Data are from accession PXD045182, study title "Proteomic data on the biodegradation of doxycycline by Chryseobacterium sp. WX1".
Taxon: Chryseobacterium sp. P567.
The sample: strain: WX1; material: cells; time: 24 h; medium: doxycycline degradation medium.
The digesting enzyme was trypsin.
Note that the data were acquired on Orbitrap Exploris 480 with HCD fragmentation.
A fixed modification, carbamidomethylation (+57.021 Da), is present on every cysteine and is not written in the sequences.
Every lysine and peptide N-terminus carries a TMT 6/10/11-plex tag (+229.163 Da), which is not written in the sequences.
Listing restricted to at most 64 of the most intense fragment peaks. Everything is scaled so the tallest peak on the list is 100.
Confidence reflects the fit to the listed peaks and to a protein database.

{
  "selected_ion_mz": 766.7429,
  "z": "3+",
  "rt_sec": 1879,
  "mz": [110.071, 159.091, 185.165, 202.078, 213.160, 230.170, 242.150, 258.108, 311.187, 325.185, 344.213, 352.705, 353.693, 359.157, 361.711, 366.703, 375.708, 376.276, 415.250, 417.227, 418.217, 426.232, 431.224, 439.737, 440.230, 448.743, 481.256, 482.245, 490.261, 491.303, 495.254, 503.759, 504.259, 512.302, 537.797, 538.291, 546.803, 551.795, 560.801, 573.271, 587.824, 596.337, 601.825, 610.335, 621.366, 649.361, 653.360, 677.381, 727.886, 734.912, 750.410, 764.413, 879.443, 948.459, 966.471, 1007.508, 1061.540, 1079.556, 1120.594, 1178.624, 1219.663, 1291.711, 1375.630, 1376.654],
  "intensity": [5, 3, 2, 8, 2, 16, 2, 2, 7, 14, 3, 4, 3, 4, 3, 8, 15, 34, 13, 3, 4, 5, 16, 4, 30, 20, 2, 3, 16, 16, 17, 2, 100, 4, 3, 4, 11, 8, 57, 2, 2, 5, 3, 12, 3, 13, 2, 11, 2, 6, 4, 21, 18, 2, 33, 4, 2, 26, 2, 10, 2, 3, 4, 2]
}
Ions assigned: y1 +K (376.276); y2 +D (491.303); y3 +W (677.381); y4 +S (764.413); y6 +SD (966.471); y7 +I (1079.556); y8 +V (1178.624); y9 +L (1291.711); b1 +N (344.213); b2 +A (415.250); b3 +P (512.302); b4 +H (649.361); b4^2 (325.185); b5 +T (750.410); b5^2 (375.708); b6^2 +E (440.230); b7 +Q (1007.508); b7^2 (504.259); b8 +L (1120.594); b8^2 (560.801); b9 +V (1219.663); b9^2 (610.335); y6-H2O (948.459); y7-H2O (1061.540); b5-H2O^2 (366.703); b6-H2O^2 (431.224); b7-H2O^2 (495.254); b8-H2O^2 (551.795); b9-NH3^2 (601.825); a4 (621.366); int(LV-CO) (185.165); int(LV) (213.160); int(QL) (242.150); int(EQ) (258.108); int(TEQ) (359.157); Imm-H (110.071); Imm-W (159.091); whole tag (230.170)
First choice: NAPHTEQLVISDSWDK
Chance of being right: 0.99
Modified residues: only the fixed ones
Monoisotopic mass: 2297.2058 Da
Mass error: +0.5 ppm
Bond coverage: 14 of 15
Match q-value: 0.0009
Precursor neutral mass: 2297.207 Da
Residues whose order the peaks leave open: S11-D12